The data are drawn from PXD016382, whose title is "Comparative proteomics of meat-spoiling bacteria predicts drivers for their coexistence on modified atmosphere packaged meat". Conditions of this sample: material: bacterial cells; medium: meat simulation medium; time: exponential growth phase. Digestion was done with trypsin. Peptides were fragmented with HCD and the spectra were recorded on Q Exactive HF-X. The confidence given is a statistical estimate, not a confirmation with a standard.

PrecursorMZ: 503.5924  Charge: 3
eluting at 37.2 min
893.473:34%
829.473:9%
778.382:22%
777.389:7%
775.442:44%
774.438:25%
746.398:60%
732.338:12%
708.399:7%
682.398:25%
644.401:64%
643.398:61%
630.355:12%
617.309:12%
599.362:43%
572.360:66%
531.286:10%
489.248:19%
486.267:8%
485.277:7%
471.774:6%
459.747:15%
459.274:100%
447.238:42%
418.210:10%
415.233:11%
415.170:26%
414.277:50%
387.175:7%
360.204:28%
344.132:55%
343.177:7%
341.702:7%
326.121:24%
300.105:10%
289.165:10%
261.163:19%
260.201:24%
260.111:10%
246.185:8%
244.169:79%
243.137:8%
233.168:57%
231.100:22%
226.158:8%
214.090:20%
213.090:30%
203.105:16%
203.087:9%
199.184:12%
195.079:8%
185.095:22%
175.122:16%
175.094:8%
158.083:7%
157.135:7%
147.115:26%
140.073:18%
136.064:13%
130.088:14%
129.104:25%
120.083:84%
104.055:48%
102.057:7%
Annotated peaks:
ion	m/z
y1	175.122
y2	289.165
y3	418.210
y4	489.248
y5	617.309
y6	732.338
b5	531.286
b6	630.355
imm. E	102.057
imm. F	120.083
ID: SKDSLVFDQAENR
Probability: 0.90
Other possibilities: n/a
Bond coverage: 8 of 12 | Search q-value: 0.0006 | Precursor neutral mass: 1507.755 Da
Likely also present: ETMAIVNAR/2 at m/z 502.77, with b2 231.100, y3 360.204, y4 459.274, y5 572.360, y6 643.398, y7 774.438